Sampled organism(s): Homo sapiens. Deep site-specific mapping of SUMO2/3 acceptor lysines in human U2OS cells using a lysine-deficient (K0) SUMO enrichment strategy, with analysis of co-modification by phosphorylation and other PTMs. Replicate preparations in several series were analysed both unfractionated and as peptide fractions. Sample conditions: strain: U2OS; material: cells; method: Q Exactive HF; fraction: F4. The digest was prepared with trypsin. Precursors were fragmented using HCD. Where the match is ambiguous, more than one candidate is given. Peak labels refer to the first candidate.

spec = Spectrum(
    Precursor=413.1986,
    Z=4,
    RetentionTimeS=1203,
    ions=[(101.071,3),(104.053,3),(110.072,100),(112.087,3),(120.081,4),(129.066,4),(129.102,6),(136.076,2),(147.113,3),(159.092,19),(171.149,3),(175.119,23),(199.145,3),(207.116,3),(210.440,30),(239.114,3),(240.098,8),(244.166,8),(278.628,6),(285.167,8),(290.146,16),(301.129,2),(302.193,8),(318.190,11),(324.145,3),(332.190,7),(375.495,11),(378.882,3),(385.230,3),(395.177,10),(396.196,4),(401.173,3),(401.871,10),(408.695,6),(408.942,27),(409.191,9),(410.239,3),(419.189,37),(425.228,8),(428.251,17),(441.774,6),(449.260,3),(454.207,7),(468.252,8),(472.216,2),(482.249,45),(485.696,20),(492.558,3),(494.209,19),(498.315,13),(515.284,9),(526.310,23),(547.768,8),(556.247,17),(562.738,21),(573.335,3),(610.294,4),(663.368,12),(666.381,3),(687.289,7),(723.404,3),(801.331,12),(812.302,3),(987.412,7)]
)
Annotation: Q immonium 101.071, M immonium 104.053, H immonium 110.072, R-NH3 immonium 112.087, W immonium 159.092, y1 175.119, b3++ 207.116, y4++ 278.628, b2 285.167, y2 290.146, WN internal 301.129, HW internal 324.145, b5++ 332.190, y8+++ 375.495, a3 385.230, b3-NH3 396.196, y6++ 401.173, prec-H2O++++ 408.695, prec-NH3++++ 408.942, prec-NH3++++ 13C 409.191, y3 419.189, b6++ 425.228, b7++ 482.249, y7-NH3++ 485.696, b11+++ 492.558, y7++ 494.209, a4 498.315, b4 526.310, b8++ 547.768, y4 556.247, y8++ 562.738, b5 663.368, y5 687.289, y6 801.331, y7 987.412
Peptide matches:
#1 RQQLHWNMHEDR	very high
Modified residues: none
Calculated mass: 1648.7641 Da
Matched intensity: 73%
Protein match: E3 ubiquitin-protein ligase SHPRH (SHPRH, Q149N8)